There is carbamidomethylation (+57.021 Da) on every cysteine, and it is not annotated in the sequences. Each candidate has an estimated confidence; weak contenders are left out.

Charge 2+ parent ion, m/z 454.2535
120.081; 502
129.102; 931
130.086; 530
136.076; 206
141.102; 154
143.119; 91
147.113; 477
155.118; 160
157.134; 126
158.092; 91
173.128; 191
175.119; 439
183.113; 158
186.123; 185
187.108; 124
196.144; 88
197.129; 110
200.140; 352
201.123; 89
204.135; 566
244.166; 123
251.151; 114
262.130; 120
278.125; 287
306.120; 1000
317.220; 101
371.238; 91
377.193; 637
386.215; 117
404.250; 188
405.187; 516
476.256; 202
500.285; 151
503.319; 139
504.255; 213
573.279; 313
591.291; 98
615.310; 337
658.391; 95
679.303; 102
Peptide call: (pyro)-QGHVVSIGK - 99%
Mods: cyclisation to pyroglutamate on the N-terminus
Calculated mass: 906.4923 Da
Precursor error: +0.1 ppm
Bonds covered: 6 of 8
Measured neutral mass: 906.492 Da
Matched peaks:
- 306.120: b3
- 129.102: y1-H2O
- 377.193: a4
- 204.135: y2
- 130.086: y1-NH3
- 405.187: b4
- 147.113: y1
- 573.279: b6-H2O
- 278.125: a3
- 504.255: b5
- 173.128: internal-SI-CO
- 404.250: y4
- 186.123: y2-H2O
- 183.113: internal-SI-H2O
- 503.319: y5
- 187.108: y2-NH3
- 317.220: y3
- 591.291: b6
- 201.123: internal-SI

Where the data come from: Species in the dataset: Candida albicans and Proteus mirabilis HI4320. The study asks why coinfection of enterocytes with Candida albicans and Proteus mirabilis causes more host cell damage than either microbe alone. For proteomics, P. mirabilis was grown in plain cell culture medium (KBM) or in Candida-conditioned KBM (CCM) for 5 h. Bacterial pellets (proteome) and supernatants (secretome) were analysed to compare hemolysin HpmA abundance. Sample details: strain: HI4320; medium: KBM cell culture medium; treatment: none (unconditioned medium); time: 5 h. Protease used: trypsin. Instrument of acquisition: Q Exactive HF.